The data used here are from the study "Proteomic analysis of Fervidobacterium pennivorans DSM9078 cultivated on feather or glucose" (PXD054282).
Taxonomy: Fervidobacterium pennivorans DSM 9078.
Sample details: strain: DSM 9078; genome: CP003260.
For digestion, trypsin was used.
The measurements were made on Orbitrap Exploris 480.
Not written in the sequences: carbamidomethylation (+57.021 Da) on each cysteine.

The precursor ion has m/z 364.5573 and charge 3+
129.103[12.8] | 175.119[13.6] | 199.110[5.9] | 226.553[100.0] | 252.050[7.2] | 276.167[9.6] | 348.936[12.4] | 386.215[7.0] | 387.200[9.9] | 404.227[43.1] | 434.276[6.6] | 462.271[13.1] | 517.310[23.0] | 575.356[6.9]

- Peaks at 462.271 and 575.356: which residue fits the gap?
  The residue matching the gap of 113.085 is leucine or isoleucine (L/I), residue mass 113.084.

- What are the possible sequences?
  GKLYILQTR
Reliability: confident, 99%

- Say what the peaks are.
  y3 (404.227); y4 (517.310); y1 (175.119); b4 (462.271); y3-NH3 (387.200); y2 (276.167); y3-H2O (386.215); b5 (575.356); a4 (434.276)

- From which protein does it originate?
  Pyruvate, phosphate dikinase (Ferpe_0884, H9UBV4), residues 334 to 342.

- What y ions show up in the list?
  y1, y2, y3 and y4.

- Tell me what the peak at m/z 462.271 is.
  The identity of the m/z 462.271 peak is b4: the first 4 residues (GKLY), charge 1+.

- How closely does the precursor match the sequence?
  The theoretical m/z is 364.5572, which gives an error of +0.2 ppm.